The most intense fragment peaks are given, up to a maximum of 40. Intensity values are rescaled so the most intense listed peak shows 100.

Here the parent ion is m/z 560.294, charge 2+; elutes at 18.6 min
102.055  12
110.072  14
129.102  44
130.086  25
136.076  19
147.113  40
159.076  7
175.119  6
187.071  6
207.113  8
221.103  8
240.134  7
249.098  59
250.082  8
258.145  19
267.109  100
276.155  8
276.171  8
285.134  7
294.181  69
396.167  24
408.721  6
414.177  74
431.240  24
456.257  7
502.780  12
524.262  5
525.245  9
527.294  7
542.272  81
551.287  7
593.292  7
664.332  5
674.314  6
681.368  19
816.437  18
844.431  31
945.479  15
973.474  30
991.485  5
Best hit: DALRAPGYEK (confidence 99%)
Formula: C49H78N14O16; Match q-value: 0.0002; Observed mass: 1118.573 Da; Residues whose order the peaks leave open: L3-R4, P6-G7
Assigned peaks:
102.055  12 "imm E"
110.072  14 "?"
129.102  44 "y1-H2O+"
130.086  25 "y1-NH3+"
136.076  19 "imm Y"
147.113  40 "y1+"
159.076  7 "a2+"
175.119  6 "?"
187.071  6 "b2+"
207.113  8 "?"
221.103  8 "?"
240.134  7 "?"
249.098  59 "?"
250.082  8 "?"
258.145  19 "y2-H2O+"
267.109  100 "?"
276.155  8 "y2+"
276.171  8 "?"
285.134  7 "?"
294.181  69 "?"
396.167  24 "?"
408.721  6 "?"
414.177  74 "?"
431.240  24 "?"
456.257  7 "b4+"
502.780  12 "y9++"
524.262  5 "?"
525.245  9 "?"
527.294  7 "b5+"
542.272  81 "?"
551.287  7 "parent-H2O++"
593.292  7 "y5+"
664.332  5 "y6+"
674.314  6 "?"
681.368  19 "b7+"
816.437  18 "a8+"
844.431  31 "b8+"
945.479  15 "a9+"
973.474  30 "b9+"
991.485  5 "?"

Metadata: Proteolysis: trypsin. Measurements were performed with Q Exactive HF-X as the instrument.